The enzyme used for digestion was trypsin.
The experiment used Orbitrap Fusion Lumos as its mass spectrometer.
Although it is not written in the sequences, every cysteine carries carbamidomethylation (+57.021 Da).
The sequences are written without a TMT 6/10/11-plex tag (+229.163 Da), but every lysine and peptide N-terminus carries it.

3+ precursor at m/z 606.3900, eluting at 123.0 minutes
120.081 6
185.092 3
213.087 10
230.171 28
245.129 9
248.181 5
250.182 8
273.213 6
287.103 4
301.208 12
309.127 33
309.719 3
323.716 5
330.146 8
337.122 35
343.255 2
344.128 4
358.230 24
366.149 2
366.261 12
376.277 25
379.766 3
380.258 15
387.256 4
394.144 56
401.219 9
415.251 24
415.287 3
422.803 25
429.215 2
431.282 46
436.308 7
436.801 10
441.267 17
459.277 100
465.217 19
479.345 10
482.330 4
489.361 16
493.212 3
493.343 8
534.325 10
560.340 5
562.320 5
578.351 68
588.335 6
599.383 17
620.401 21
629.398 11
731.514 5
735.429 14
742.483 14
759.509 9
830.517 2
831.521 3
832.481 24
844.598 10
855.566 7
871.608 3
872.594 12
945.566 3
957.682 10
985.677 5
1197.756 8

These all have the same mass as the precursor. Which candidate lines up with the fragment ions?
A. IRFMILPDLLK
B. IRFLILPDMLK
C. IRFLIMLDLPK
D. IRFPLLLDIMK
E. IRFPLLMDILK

Candidate B: IRFLILPDMLK. For the b and y ions, the match counts are 5 for A, 17 for B, 9 for C, 8 for D and 5 for E.

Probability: 0.99
Peak annotations:
F immonium: 120.081
intact tag: 230.171
b2++: 250.182
b3++: 323.716
b1: 343.255
internal PDM: 344.128
y1: 376.277
b4++: 380.258
b5++: 436.801
b2-NH3: 482.330
y2: 489.361
b6++: 493.343
b8++: 599.383
y3: 620.401
b3-NH3: 629.398
a4: 731.514
y4: 735.429
b4-NH3: 742.483
b4: 759.509
y5: 832.481
a5: 844.598
b5-NH3: 855.566
b5: 872.594
y6: 945.566
a6: 957.682
b6: 985.677
b8: 1197.756